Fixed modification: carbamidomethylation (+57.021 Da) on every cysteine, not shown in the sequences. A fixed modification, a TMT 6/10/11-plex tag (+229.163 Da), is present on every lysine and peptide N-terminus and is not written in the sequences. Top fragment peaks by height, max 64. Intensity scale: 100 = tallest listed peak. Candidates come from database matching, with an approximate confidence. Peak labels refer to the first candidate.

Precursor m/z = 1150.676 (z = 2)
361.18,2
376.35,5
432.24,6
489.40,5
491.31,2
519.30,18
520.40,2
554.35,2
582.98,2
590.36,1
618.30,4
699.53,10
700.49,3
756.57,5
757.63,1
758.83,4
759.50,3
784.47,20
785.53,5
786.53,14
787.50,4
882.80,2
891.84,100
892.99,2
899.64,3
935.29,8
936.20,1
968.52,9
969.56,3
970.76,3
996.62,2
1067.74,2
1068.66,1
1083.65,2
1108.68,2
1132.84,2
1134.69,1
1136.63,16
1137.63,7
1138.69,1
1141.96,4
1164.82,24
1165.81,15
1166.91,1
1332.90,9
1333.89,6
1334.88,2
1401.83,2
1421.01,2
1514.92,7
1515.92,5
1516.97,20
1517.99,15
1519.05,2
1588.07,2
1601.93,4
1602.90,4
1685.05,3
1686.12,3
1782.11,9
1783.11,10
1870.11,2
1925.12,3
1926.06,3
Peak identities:
891.84 → y16^2
1164.82 → y9
784.47 → b6
1516.97 → y13
519.30 → b3
1136.63 → b10
1165.81 → y9+i
1517.99 → y13+i
786.53 → y5
699.53 → y4
1783.11 → y16+i
1332.90 → y11
968.52 → b8
1782.11 → y16
935.29 → y17^2
1514.92 → b14
1137.63 → b10+i
1333.89 → y11+i
432.24 → b2
785.53 → b6+i
376.35 → y1
489.40 → y2
1515.92 → b14+i
756.57 → a6
1601.93 → b15
787.50 → y5+i
1602.90 → b15+i
1926.06 → b18+i
700.49 → y4+i
969.56 → b8+i
1685.05 → y15
1925.12 → b18
1686.12 → y15+i
899.64 → y6
520.40 → b3+i
1067.74 → y8
361.18 → b1
1108.68 → a10
491.31 → a3
1068.66 → y8+i
Top hit: MASPPAPSPAPPAISPIIK (prob. 99%)
Modifications: only the fixed ones
Chemical formula: C101[13C]8H180N22[15N]2O27S
Theoretical neutral mass: 2299.3380 Da
Share of listed intensity explained: 89%
Backbone bonds with an ion: 13 of 18
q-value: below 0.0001
From protein: Cdc42 effector protein 1 (CDC42EP1, Q00587)
Protein positions: 99-117
Observed mass: 2299.337 Da
Residues the ladder does not order: P5-A6, P7-S8, P9-A10, P12-A13, P16-I17

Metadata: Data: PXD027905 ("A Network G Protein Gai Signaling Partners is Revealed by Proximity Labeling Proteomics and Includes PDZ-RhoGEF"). The analysed material came from Homo sapiens. Proteolytic enzyme: trypsin. Run on Orbitrap Fusion, fragmented with CID. Fragment masses are of low resolution, good to about 0.5 m/z.